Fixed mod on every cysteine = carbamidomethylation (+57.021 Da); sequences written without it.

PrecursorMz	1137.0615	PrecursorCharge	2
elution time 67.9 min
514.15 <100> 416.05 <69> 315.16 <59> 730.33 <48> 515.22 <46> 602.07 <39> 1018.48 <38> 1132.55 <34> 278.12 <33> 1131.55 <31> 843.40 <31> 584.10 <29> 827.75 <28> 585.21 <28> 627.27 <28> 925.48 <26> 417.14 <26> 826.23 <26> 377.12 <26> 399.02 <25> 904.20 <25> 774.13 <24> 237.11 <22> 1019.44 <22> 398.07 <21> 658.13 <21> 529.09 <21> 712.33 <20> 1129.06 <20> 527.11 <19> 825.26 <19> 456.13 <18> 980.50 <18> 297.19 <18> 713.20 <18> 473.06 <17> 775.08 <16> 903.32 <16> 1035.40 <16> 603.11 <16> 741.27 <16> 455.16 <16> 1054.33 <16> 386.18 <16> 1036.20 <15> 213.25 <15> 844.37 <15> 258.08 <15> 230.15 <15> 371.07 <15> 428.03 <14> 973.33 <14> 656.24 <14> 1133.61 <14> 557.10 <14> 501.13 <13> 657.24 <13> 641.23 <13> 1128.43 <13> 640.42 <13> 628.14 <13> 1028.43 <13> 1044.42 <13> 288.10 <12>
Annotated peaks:
ion	m/z
y_2	278.12
y_3	377.12
y_4	514.15
y_5	627.27
y_7	903.32
y_8	1018.48
y_9	1131.55
b_3	315.16
b_4	416.05
b_5	473.06
b_7	730.33
b_8	843.40
b_3-H2O	297.19
b_4-H2O	398.07
b_4-NH3	399.02
b_5-H2O	455.16
b_5-NH3	456.13
b_6-H2O	584.10
b_7-H2O	712.33
b_8-H2O	825.26
b_8-NH3	826.23
b_10-NH3	1054.33
b_6 or y_10^2	602.07
b_4+i	417.14
y_4+i	515.22
y_5+i	628.14
b_8+i	844.37
y_8+i	1019.44
Peptide call: DAQTGEQIEVALDEFIHVMK
Assignment confidence: near certain
Formula: C99H157N25O34S; Mass error: +1.7 ppm; Explained intensity: 58%; Bond coverage: 12 of 19; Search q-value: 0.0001; Source protein: Histidine--tRNA ligase (hisS, O32039); Residues: 400-419; Observed mass: 2272.108 Da; Order not shown by the fragments: D1-Q3, E6-Q7, E9-A11, E14-F15, M19-K20

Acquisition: Sample: Bacillus subtilis subsp. subtilis NCIB 3610 = ATCC 6051 = DSM 10. The sample: strain: NCIB 3610; material: pellicle biofilm cells; time: 28 h. Protein cleavage by trypsin. Fragmentation used: HCD. Fragment masses are of low resolution, good to about 0.5 m/z.